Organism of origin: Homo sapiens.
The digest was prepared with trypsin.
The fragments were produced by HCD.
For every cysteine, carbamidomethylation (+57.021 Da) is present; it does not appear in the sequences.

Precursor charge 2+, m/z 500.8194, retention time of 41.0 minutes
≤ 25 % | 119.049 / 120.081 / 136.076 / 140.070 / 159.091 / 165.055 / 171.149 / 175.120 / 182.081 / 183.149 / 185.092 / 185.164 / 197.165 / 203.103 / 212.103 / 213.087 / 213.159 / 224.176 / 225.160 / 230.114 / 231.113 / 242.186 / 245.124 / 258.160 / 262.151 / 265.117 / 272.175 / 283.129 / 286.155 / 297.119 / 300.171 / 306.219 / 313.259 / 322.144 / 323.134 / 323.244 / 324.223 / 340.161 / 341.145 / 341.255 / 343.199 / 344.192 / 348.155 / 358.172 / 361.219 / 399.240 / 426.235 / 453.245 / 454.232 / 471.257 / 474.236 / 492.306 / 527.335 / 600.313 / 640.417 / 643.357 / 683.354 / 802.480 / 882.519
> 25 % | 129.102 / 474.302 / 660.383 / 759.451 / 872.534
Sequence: KLVWIVSR - almost certain
Formula: C48H81N13O10
Precursor mass error: +1.3 ppm
Explained intensity: 58%
From protein: Cyclin-G2 (CCNG2, Q16589)
Location: 267-274
Order taken from the database: none
Peak labels:
ion	m/z
immonium W	159.091
y1	175.120
LV-CO internal	185.164
LV internal	213.159
b2-H2O	224.176
b2-NH3	225.160
b2	242.186
y2-NH3	245.124
VW-CO internal	258.160
y2	262.151
WI-CO internal	272.175
VW internal	286.155
WI internal	300.171
a3	313.259
b3-H2O	323.244
b3	341.255
y3-NH3	344.192
y3	361.219
LVW internal	399.240
y4	474.302
prec-NH3++	492.306
b4	527.335
b5	640.417
y5-NH3	643.357
y5	660.383
y6	759.451
y7	872.534